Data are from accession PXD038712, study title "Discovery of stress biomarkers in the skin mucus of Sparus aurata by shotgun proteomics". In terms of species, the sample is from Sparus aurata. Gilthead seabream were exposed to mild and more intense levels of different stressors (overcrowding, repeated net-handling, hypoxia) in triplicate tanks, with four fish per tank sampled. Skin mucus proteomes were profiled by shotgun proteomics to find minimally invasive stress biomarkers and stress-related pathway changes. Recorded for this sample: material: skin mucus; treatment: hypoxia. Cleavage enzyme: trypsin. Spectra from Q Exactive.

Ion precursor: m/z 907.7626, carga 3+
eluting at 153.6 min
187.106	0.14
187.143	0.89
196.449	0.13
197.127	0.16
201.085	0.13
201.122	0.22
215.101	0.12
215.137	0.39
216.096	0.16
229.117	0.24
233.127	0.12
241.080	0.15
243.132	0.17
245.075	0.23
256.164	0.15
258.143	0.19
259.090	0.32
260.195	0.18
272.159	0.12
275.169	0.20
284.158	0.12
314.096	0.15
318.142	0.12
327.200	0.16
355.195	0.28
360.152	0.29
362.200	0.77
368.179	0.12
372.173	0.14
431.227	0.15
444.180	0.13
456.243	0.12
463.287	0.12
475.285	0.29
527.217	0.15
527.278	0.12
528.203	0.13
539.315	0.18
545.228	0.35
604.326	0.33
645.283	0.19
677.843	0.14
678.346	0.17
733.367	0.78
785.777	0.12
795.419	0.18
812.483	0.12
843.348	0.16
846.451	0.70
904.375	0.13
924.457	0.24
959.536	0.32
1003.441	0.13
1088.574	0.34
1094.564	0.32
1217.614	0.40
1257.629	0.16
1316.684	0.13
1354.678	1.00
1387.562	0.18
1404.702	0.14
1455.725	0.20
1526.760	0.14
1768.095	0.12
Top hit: SNGGQTPFDVADESVEELLEELSQK
Reliability: high
Modified residues: none
Precursor error: -0.2 ppm
Bonds covered: 14 of 24
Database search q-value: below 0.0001
Taxon: Sparus aurata
Neutral mass: 2720.266 Da
Order taken from the database: S1-Q5, P7-D9, A11-S14, Q24-K25
Interpreted peaks:
mz,ion
258.14,y2-NH3
275.17,y2
360.15,int(PFD)
362.20,y3
372.17,int(EEL)
444.18,b5
475.29,y4
527.22,b6-H2O
528.20,b6-NH3
545.23,b6
604.33,y5
645.28,int(PFDVAD)
733.37,y6
846.45,y7
904.38,b9
959.54,y8
1003.44,b10
1088.57,y9
1217.61,y10
1316.68,y11
1387.56,b14-H2O